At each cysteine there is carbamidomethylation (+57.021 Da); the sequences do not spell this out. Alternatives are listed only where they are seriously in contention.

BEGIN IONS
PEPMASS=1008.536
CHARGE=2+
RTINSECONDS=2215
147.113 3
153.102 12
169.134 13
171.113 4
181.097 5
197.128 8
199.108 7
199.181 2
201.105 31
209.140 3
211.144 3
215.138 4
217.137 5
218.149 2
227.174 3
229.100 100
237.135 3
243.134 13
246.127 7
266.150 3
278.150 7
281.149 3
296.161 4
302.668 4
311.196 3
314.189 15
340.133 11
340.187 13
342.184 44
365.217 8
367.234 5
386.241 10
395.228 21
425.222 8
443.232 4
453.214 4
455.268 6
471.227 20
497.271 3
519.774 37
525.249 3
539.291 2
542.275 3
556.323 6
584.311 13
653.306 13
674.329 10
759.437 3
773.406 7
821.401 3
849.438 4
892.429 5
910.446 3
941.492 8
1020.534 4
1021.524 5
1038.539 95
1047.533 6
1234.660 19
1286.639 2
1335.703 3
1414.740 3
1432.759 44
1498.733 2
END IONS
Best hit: LEPMIPTPVPPAVCQPAAK
Assignment confidence: 99%
Intensity explained: 80%
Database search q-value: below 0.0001
Taxon: Echinococcus multilocularis
Measured neutral mass: 2015.057 Da
Order not fixed by the main ion series: L1-E2, P8-V9, P11-V13, C14-Q15, P16-A17
Assigned peaks: 147.113 y1, 218.149 y2, 386.241 y4, 674.329 y6, 941.492 y9, 1038.539 y10, 519.774 y10 2+, 1234.660 y12, 1335.703 y13, 1432.759 y14, 243.134 b2, 340.187 b3, 471.227 b4, 584.311 b5, 497.271 y5-NH3, 1414.740 y14-H2O, 453.214 b4-H2O, 215.138 a2, 443.232 a4, 169.134 int PV-CO, 171.113 int AV, 181.097 int PT-H2O, 197.128 int PV, 199.108 int PT, 201.105 int PM-CO, 211.144 int IP, 229.100 int PM, 266.150 int PPA, 278.150 int PTP-H2O, 296.161 int PTP, 342.184 int PMI, 365.217 int VPPA, 395.228 int PTPV, 525.249 int PPAVC, 653.306 int PPAVCQ

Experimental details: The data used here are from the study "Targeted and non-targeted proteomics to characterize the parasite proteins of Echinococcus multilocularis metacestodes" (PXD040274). The sample is from Echinococcus multilocularis. The sample: material: metacestode vesicle tissue; method: nanoLC C18, Q Exactive, data-dependent label-free. The proteins were cleaved with trypsin. Which fragmentation method? HCD.